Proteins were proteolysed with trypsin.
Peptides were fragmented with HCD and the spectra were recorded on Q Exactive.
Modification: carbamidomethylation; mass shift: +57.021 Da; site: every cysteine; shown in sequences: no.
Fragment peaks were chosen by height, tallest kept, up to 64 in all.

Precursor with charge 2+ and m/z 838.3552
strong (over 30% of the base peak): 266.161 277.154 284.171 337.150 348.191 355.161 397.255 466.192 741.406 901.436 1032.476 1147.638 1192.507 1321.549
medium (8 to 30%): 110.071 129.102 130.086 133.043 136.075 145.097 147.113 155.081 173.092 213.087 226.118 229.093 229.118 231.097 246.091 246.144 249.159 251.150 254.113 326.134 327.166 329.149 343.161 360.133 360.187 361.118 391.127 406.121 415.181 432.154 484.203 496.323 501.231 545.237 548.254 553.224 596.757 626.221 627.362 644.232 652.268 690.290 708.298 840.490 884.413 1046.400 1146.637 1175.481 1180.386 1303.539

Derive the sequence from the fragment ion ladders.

The 2+ precursor ion, m/z 838.3552, has neutral mass 1674.696 Da.

y ions, from the C-terminus, starting at water plus a proton (19.018):
y1 147.113: +128.095 = K
y2 284.171: +137.058 = H
y3 397.255: +113.084 = L/I
y4 496.323: +99.068 = V
y5 627.362: +131.039 = M
y6 741.406: +114.044 = N
y7 901.436: +160.030 = C(+57.02)
y8 1032.476: +131.040 = M
y9 1192.507: +160.031 = C(+57.02)
y10 1321.549: +129.042 = E
MH+ - last y ion: 354.15 = a gap of unknown composition

We read the b series from the N-terminus, starting from a proton (1.007):
b? 254.113: +253.106 = a gap of unknown composition
b? 355.161: +101.048 = T
b? 484.203: +129.042 = E
b? 644.232: +160.029 = C(+57.02)
b? 1180.386: +536.154 = a gap of unknown composition

Sequence with mass gaps: [gap 253.106]TECMCNMVLHK. I and L are not distinguished.

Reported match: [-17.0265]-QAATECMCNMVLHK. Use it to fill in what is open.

[-17.0265]-QAA accounts for the 253.106 gap (calc. 253.106).
The whole peptide comes to 1674.699 Da, against 1674.696 measured.

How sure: 99%
Matched peaks: imm. H (110.07), y1-H2O (129.10), y1-NH3 (130.09), imm. C(cam) (133.04), int. AT-CO (145.10), y1 (147.11), a2 (155.08), int. AT (173.09), int. TE-H2O (213.09), a3 (226.12), int. TE (231.10), int. NM (246.09), int. LH (251.15), b3 (254.11), y2-H2O (266.16), y2 (284.17), a4 (327.17), b4-H2O (337.15), b4 (355.16), int. TEC (391.13), y3 (397.26), int. MCN (406.12), b5-H2O (466.19), b5 (484.20), y4 (496.32), y9 2+ (596.76), b6-H2O (626.22), y5 (627.36), b6 (644.23), y10-H2O 2+ (652.27), y6 (741.41), y7-NH3 (884.41), y7 (901.44), y8 (1032.48), y9-NH3 (1175.48), b10 (1180.39), y9 (1192.51), y10-H2O (1303.54), y10 (1321.55)